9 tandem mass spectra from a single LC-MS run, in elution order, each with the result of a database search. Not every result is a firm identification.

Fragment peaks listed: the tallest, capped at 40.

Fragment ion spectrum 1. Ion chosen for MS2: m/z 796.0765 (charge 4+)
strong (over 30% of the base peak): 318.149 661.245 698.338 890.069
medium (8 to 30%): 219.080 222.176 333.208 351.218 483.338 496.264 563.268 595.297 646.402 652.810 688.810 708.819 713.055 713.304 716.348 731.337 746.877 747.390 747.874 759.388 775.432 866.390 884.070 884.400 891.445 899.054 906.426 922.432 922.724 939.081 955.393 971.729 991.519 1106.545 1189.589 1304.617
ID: GLM[Oxidation]AGGR[Label:13C(6)]PEGQYS[Phospho]EDEDT[Phospho]DTDEYK[Label:2H(4)]EAK[Label:2H(4)] (likely) / GLM[Oxidation]AGGR[Label:13C(6)]PEGQY[Phospho]SEDEDT[Phospho]DTDEYK[Label:2H(4)]EAK[Label:2H(4)] (long shot)
Peak annotations for the leading candidate: 318.149 = b3 | 222.176 = y2 | 991.519 = y8 | 595.297 = y10-H3PO4++ | 496.264 = y8++ | 652.810 = y11-H3PO4++ | 1304.617 = y11-H3PO4 | 1189.589 = y10-H3PO4 | 646.402 = y5 | 1106.545 = y9 | 351.218 = y3 | 483.338 = y4 | 333.208 = y3-H2O | 891.445 = b9 | 955.393 = y24+++

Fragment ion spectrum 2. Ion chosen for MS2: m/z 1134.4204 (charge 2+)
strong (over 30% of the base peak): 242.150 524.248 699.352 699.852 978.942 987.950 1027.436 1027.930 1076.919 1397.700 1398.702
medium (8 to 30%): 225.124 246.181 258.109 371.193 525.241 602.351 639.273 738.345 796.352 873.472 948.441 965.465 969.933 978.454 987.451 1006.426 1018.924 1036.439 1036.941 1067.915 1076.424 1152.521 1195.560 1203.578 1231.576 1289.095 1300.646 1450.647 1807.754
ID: QTRS[Phospho]S[Phospho]GS[Phospho]ETEQVVDFSDR (toss-up) / QT[Phospho]RSS[Phospho]GS[Phospho]ETEQVVDFSDR (long shot) / QT[Phospho]RS[Phospho]SGS[Phospho]ETEQVVDFSDR (long shot) / QT[Phospho]RS[Phospho]S[Phospho]GSETEQVVDFSDR (long shot)
Peak annotations for the leading candidate: 524.248 = y4 | 639.273 = y5 | 948.441 = y8-NH3 | 738.345 = y6 | 965.465 = y8 | 1450.647 = y13-H3PO4 | 1195.560 = y10

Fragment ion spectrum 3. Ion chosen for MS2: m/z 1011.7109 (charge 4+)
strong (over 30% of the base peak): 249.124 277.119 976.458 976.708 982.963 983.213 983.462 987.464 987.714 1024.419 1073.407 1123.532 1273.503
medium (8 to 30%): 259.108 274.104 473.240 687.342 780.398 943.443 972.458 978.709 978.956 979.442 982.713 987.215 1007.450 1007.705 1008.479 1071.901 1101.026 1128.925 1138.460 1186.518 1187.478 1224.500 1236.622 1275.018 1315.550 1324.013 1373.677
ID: K[Label:2H(4)]ELNS[Phospho]NHDGADETSEK[Label:2H(4)]EQQEAIEHIDEVQNEIDR[Label:13C(6)] (long shot) / K[Label:2H(4)]ELNSNHDGADETS[Phospho]EK[Label:2H(4)]EQQEAIEHIDEVQNEIDR[Label:13C(6)] (long shot) / K[Label:2H(4)]ELNSNHDGADET[Phospho]SEK[Label:2H(4)]EQQEAIEHIDEVQNEIDR[Label:13C(6)] (long shot)
Peak annotations for the leading candidate: 987.714 = p-H3PO4++++ M+2 | 987.464 = p-H3PO4++++ M+1 | 1123.532 = y9 | 1236.622 = y10 | 1007.705 = p-NH3++++ M+1 | 687.342 = y11++ | 987.215 = p-H3PO4++++ | 1007.450 = p-NH3++++ | 780.398 = y6 | 1101.026 = y18++ | 1373.677 = y11

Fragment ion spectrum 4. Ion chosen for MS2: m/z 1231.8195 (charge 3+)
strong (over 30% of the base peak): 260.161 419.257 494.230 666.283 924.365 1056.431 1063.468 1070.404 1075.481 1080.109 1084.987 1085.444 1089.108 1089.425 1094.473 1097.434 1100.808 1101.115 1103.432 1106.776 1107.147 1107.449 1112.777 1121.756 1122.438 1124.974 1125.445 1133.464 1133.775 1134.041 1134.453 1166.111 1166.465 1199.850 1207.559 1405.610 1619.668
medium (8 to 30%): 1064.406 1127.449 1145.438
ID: TR[Label:13C(6)]DDGDEEGLLTHS[Phospho]EEELEHS[Phospho]QDTDADDGALQ (long shot) / TR[Label:13C(6)]DDGDEEGLLTHSEEELEHS[Phospho]QDT[Phospho]DADDGALQ (long shot) / TR[Label:13C(6)]DDGDEEGLLT[Phospho]HS[Phospho]EEELEHSQDTDADDGALQ (long shot) / TR[Label:13C(6)]DDGDEEGLLTHS[Phospho]EEELEHSQDT[Phospho]DADDGALQ (long shot)
Peak annotations for the leading candidate: 260.161 = y2 | 666.283 = b6 | 494.230 = b4 | 1207.559 = b11 | 924.365 = b8 | 1094.473 = b10

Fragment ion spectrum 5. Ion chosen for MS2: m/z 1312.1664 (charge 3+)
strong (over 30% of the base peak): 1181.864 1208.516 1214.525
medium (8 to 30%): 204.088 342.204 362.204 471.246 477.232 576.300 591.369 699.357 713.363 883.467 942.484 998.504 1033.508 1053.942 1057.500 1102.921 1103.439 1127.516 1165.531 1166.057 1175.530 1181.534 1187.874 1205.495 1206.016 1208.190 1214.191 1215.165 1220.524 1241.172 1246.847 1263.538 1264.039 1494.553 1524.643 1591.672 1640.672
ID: ILDELDKDDSTHES[Phospho]LS[Phospho]QES[Phospho]ES[Phospho]EEDGIHVDSQK (long shot) / ILDELDKDDS[Phospho]THESLS[Phospho]QES[Phospho]ES[Phospho]EEDGIHVDSQK (long shot) / ILDELDKDDS[Phospho]THES[Phospho]LSQES[Phospho]ES[Phospho]EEDGIHVDSQK (long shot) / ILDELDKDDS[Phospho]THES[Phospho]LS[Phospho]QESES[Phospho]EEDGIHVDSQK (long shot)
Peak annotations for the leading candidate: 883.467 = y8 | 362.204 = y3 | 713.363 = y6 | 1057.500 = b9 | 477.232 = y4 | 998.504 = y9 | 471.246 = b4 | 576.300 = y5 | 942.484 = b8 | 342.204 = b3 | 699.357 = b6

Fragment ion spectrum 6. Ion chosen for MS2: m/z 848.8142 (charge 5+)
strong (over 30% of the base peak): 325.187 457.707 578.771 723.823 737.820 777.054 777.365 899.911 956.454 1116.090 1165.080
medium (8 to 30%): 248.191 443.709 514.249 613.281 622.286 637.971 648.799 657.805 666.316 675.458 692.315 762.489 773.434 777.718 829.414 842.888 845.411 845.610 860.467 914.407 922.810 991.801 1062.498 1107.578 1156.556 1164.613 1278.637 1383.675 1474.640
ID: DR[Label:13C(6)]EGPTDHLESAC[Carbamidomethyl]PLNLPLQNNHTAADMYLSPVR[Label:13C(6)]S[Phospho]PK[Label:2H(4)] (very likely)
Share of listed intensity explained: 78%
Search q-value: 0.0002
Peak annotations: 737.820 = b13++ | 899.911 = b16++ | 1165.080 = y20++ | 1116.090 = y20-H3PO4++ | 956.454 = b17++ | 578.771 = b10++ | 325.187 = y8+++ | 457.707 = b8++ | 777.054 = y20+++ | 657.805 = b12++ | 648.799 = b12-H2O++ | 842.888 = b15++ | 860.467 = y7 | 773.434 = y6 | 622.286 = b11++ | 991.801 = b27+++ | 514.249 = b9++ | 248.191 = y2 | 914.407 = b8 | 613.281 = b11-H2O++ | 922.810 = y24+++ | 762.489 = y7-H3PO4 | 675.458 = y6-H3PO4 | 1474.640 = b13 | 845.610 = p-NH3^5 M+1 | 637.971 = b17+++ | 845.411 = p-NH3^5 | 1278.637 = y22++

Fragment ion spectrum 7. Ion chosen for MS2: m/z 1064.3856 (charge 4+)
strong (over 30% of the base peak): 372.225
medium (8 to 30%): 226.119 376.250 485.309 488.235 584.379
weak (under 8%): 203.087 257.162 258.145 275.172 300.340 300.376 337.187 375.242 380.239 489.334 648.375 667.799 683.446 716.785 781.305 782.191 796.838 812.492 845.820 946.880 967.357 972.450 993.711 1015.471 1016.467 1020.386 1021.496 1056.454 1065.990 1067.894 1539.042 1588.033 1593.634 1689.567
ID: MAPPPKEVEEDS[Phospho]EDEEMS[Phospho]EDEEDDS[Phospho]S[Phospho]GEEVVIPQK (toss-up)
Peak annotations: 372.225 = y3 | 226.119 = PQ internal | 485.309 = y4 | 584.379 = y5 | 203.087 = b2 | 812.492 = y7 | 275.172 = y2 | 258.145 = y2-NH3 | 683.446 = y6 | 648.375 = PPPKEV internal | 257.162 = y2-H2O

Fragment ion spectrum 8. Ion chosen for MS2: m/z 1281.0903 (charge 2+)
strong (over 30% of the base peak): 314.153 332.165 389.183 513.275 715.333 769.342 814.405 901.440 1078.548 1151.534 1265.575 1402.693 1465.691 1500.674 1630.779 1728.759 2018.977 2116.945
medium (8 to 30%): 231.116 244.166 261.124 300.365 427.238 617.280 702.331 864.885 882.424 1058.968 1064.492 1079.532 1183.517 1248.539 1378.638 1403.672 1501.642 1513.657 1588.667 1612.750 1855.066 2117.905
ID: VMTIPYQPMPASS[Phospho]PVIC[Carbamidomethyl]AGGQDR[Label:13C(6)] (likely) / VMTIPYQPMPAS[Phospho]SPVIC[Carbamidomethyl]AGGQDR[Label:13C(6)] (long shot)
Peak annotations for the leading candidate: 389.183 = PYQ internal | 1630.779 = y16-H3PO4 | 1728.759 = y16 | 1078.548 = y10 | 332.165 = b3 | 1500.674 = y14 | 314.153 = b3-H2O | 1402.693 = y14-H3PO4 | 2018.977 = y19-H3PO4 | 769.342 = y7 | 2116.945 = y19 | 617.280 = PYQPM internal | 261.124 = PY internal | 231.116 = b2 | 882.424 = y8 | 1058.968 = y19++ | 427.238 = b4-H2O | 864.885 = y16++

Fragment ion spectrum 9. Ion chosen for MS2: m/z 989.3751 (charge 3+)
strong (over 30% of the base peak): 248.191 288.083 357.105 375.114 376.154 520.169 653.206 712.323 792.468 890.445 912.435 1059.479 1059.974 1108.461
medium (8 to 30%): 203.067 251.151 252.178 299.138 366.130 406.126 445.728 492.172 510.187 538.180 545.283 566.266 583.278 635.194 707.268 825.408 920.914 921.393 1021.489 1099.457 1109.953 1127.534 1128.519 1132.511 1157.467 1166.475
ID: DGDSYDPYDFS[Phospho]DTEEEMPQVHT[Phospho]PK[Label:2H(4)] (toss-up) / DGDSYDPYDFSDT[Phospho]EEEMPQVHT[Phospho]PK[Label:2H(4)] (long shot) / DGDSYDPY[Phospho]DFSDTEEEMPQVHT[Phospho]PK[Label:2H(4)] (long shot)
Peak annotations for the leading candidate: 890.445 = y7 | 288.083 = b3 | 1108.461 = y18-H3PO4++ | 248.191 = y2 | 357.105 = b4-H2O | 375.114 = b4 | 653.206 = b6 | 376.154 = YDP internal | 520.169 = b5-H2O | 792.468 = y7-H3PO4 | 1021.489 = y8 | 445.728 = y7++ | 635.194 = b6-H2O | 1157.467 = y18++ | 538.180 = b5 | 510.187 = a5 | 1132.511 = y9-H2O | 203.067 = DS internal | 566.266 = y4 | 366.130 = DSY internal

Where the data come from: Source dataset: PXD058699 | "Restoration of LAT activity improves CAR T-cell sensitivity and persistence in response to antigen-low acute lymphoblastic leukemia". The sample derives from Homo sapiens. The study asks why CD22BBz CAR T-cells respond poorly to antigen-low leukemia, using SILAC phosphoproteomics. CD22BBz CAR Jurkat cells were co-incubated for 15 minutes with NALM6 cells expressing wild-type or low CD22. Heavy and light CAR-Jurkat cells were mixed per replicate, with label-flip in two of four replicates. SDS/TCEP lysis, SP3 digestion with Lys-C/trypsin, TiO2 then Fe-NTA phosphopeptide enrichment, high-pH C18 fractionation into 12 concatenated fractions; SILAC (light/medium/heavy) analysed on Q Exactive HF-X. Conditions of this sample: strain: Jurkat (CD22BBz CAR clone) co-incubated with NALM6; material: cells; time: 15 min co-incubation; extract: phosphopeptides (TiO2 and Fe-NTA enrichment); fraction: high pH fraction 6. Digestion enzyme: trypsin. The measurements used Q Exactive HF-X as the mass spectrometer and HCD for fragmentation.